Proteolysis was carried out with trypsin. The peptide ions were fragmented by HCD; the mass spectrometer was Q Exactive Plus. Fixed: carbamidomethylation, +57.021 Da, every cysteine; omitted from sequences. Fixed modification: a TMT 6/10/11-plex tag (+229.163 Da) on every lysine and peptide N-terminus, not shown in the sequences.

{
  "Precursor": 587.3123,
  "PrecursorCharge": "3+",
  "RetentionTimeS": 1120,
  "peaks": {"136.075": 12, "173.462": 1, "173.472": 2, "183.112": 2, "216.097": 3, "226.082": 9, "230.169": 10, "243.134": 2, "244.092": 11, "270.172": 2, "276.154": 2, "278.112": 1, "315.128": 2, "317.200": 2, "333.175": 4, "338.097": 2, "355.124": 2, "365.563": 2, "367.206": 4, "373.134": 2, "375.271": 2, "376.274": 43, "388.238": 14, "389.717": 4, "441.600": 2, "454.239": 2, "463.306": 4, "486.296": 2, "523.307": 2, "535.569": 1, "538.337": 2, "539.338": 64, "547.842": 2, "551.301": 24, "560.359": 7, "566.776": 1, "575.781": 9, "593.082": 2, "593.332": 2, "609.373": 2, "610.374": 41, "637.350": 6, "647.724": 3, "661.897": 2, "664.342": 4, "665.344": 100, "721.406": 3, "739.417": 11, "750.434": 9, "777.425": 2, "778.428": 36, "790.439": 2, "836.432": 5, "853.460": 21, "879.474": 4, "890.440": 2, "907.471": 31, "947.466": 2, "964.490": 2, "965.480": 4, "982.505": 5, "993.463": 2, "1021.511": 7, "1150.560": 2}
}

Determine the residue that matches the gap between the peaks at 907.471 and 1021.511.
The residue mass of asparagine (N) is 114.043, which matches the gap of 114.040.

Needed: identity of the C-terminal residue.
Lysine, i.e. K.

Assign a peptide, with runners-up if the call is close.
* SAYNIENEAYK - high

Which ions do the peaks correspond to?
ion	m/z
Imm-Y	136.075
int(EN-CO)	216.097
int(EN-H2O)	226.082
intact tag	230.169
int(IE)	243.134
int(EN)	244.092
y2 2+	270.172
int(YN)	278.112
int(NEA)	315.128
b1	317.200
int(ENE-H2O)	355.124
int(ENE)	373.134
y1	376.274
b2	388.238
a3	523.307
y2	539.338
b3	551.301
y3	610.374
a4	637.350
b4	665.344
y4-H2O	721.406
y4	739.417
a5	750.434
b5	778.428
y5-NH3	836.432
y5	853.460
a6	879.474
b6-NH3	890.440
b6	907.471
y6-H2O	964.490
y6-NH3	965.480
y6	982.505
b7	1021.511
b8	1150.560

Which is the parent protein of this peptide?
cyclin-dependent kinase (CTHT_0036610, G0S7K2, Chaetomium thermophilum), residues 34 to 44.

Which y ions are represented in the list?
y1, y2, y3, y4, y5 and y6.

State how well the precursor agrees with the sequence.
theoretical_mz=587.3137; error=-2.5 ppm.